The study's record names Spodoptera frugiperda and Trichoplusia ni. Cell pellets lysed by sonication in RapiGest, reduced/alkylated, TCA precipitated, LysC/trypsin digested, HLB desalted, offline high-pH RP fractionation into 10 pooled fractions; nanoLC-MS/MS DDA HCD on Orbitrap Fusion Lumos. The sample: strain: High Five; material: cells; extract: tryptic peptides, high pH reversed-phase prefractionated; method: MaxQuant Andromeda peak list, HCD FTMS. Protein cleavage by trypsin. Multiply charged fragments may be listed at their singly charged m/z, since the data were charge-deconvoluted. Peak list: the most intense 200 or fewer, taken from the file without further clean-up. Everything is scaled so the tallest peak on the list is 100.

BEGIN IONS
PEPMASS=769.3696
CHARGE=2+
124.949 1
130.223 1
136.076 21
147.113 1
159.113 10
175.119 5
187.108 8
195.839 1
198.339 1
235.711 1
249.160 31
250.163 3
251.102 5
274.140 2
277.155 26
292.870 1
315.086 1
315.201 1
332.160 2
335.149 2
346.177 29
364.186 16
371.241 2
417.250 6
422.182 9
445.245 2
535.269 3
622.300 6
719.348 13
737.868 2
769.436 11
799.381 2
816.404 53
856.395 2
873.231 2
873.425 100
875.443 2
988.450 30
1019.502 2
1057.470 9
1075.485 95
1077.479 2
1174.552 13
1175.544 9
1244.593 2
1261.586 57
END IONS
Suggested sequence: LYSVSDGPPSLSC(+57.02)R
How sure: 0.99
Next best: none found
Monoisotopic mass: 1536.7242 Da; Mass error: +0.3 ppm; Explained intensity: 91%; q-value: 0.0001; Protein match: Glutathione S-transferase 1-1-like (LOC113507103, A0A7E5WY25); Species: Trichoplusia ni; Measured neutral mass: 1536.725 Da
Interpreted peaks: immonium Y 136.076, internal SV-CO 159.113, y1 175.119, internal SV 187.108, a2 249.160, a2+i 250.163, internal YS 251.102, internal SVS 274.140, b2 277.155, y2 335.149, b3-H2O 346.177, b3 364.186, y3 422.182, b4-H2O 445.245, y4 535.269, y5 622.300, y6 719.348, y7-NH3 799.381, y7 816.404, y8-NH3 856.395, y8 873.425, y9 988.450, y10-H2O 1057.470, y10 1075.485, y11 1174.552, y12 1261.586